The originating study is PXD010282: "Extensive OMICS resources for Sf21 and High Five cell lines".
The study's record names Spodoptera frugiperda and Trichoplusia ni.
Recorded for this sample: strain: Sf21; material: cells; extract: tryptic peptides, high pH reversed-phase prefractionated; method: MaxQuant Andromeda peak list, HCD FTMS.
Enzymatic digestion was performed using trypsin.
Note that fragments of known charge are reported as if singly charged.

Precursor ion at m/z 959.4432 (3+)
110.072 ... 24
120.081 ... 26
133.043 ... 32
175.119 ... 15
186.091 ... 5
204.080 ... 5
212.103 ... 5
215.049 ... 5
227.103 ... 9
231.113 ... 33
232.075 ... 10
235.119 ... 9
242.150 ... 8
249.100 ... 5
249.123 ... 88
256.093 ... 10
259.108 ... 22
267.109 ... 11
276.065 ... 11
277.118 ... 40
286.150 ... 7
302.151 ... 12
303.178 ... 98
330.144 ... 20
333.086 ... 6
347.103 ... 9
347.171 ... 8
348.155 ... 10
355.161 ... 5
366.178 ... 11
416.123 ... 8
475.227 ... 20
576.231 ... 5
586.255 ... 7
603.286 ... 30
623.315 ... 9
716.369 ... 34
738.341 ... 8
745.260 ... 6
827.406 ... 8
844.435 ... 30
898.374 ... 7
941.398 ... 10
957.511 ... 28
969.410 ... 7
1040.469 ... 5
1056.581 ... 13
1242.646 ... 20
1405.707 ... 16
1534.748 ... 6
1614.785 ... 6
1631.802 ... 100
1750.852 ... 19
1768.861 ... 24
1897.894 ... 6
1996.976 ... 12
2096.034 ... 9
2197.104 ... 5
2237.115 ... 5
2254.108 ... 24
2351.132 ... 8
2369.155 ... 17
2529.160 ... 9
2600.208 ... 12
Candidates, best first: {"EFAC(cam)N(deam)GTVVEHPEYGEVLQLQGDQR": "probable, 95%"}
Modified residues: carbamidomethylation on C4 and deamidation on N5
Theoretical neutral mass: 2875.3083 Da
Cleavages seen: 21 of 24
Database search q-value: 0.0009
Protein's organism: Spodoptera frugiperda
Precursor neutral mass: 2875.308 Da
Order not fixed by the main ion series: E1-F2, G15-E16, G22-D23
Interpreted peaks: {"imm H": 110.072, "imm F": 120.081, "imm C(cam)": 133.043, "y1": 175.119, "internal AC(cam)-CO": 204.080, "internal PE": 227.103, "internal AC(cam)": 232.075, "internal HP": 235.119, "internal LQ": 242.150, "internal EH-H2O": 249.100, "a2": 249.123, "b2-H2O": 259.108, "internal EH": 267.109, "internal C(cam)N(deam)": 276.065, "b2": 277.118, "y2-NH3": 286.150, "y2": 303.178, "b3-H2O": 330.144, "internal C(cam)N(deam)G": 333.086, "internal AC(cam)N(deam)": 347.103, "b3": 348.155, "internal VEH": 366.178, "y4": 475.227, "internal PEYGE": 576.231, "y5-NH3": 586.255, "y5": 603.286, "y6": 716.369, "y7-NH3": 827.406, "y7": 844.435, "y8": 957.511, "y9": 1056.581, "y11": 1242.646, "y12": 1405.707, "y13": 1534.748, "y14-NH3": 1614.785, "y14": 1631.802, "y15-H2O": 1750.852, "y15": 1768.861, "y16": 1897.894, "y17": 1996.976, "y18": 2096.034, "y19": 2197.104, "y20": 2254.108, "y21-H2O": 2351.132, "y21": 2369.155, "y22": 2529.160, "y23": 2600.208}